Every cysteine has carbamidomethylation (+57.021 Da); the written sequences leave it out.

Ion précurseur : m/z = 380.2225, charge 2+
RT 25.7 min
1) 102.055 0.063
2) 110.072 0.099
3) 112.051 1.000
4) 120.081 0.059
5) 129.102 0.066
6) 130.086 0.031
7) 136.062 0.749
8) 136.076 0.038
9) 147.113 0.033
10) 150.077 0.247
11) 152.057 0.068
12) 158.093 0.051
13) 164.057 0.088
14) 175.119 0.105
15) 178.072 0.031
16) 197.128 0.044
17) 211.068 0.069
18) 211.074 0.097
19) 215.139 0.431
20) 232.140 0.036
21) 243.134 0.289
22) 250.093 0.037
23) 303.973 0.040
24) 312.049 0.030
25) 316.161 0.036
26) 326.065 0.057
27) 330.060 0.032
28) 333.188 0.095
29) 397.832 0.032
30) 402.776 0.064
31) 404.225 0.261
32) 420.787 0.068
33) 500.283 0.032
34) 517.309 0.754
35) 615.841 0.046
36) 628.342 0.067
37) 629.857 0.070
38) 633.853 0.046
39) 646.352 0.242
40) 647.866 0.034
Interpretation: LELATGR (confidence 98%)
Molecular formula: C32H58N10O11; Calculated mass: 758.4287 Da; Error: +2.4 ppm; Explained intensity: 43%; Cleavages seen: 6 of 6; Precursor neutral mass: 758.430 Da; Residues the ladder does not order: none
Matched peaks:
1) 102.055 0.063 immonium E
2) 110.072 0.099 ?
3) 112.051 1.000 ?
4) 120.081 0.059 ?
5) 129.102 0.066 ?
6) 130.086 0.031 ?
7) 136.062 0.749 ?
8) 136.076 0.038 ?
9) 147.113 0.033 ?
10) 150.077 0.247 ?
11) 152.057 0.068 ?
12) 158.093 0.051 y1-NH3
13) 164.057 0.088 ?
14) 175.119 0.105 y1
15) 178.072 0.031 ?
16) 197.128 0.044 ?
17) 211.068 0.069 ?
18) 211.074 0.097 ?
19) 215.139 0.431 a2
20) 232.140 0.036 y2
21) 243.134 0.289 b2
22) 250.093 0.037 ?
23) 303.973 0.040 ?
24) 312.049 0.030 ?
25) 316.161 0.036 y3-NH3
26) 326.065 0.057 ?
27) 330.060 0.032 ?
28) 333.188 0.095 y3
29) 397.832 0.032 ?
30) 402.776 0.064 ?
31) 404.225 0.261 y4
32) 420.787 0.068 ?
33) 500.283 0.032 y5-NH3
34) 517.309 0.754 y5
35) 615.841 0.046 ?
36) 628.342 0.067 y6-H2O
37) 629.857 0.070 ?
38) 633.853 0.046 ?
39) 646.352 0.242 y6
40) 647.866 0.034 ?

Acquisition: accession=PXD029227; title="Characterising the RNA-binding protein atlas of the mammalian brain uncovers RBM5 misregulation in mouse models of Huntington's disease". The biological material was derived from Mus musculus. The protease here was trypsin. How were the ions fragmented? By HCD.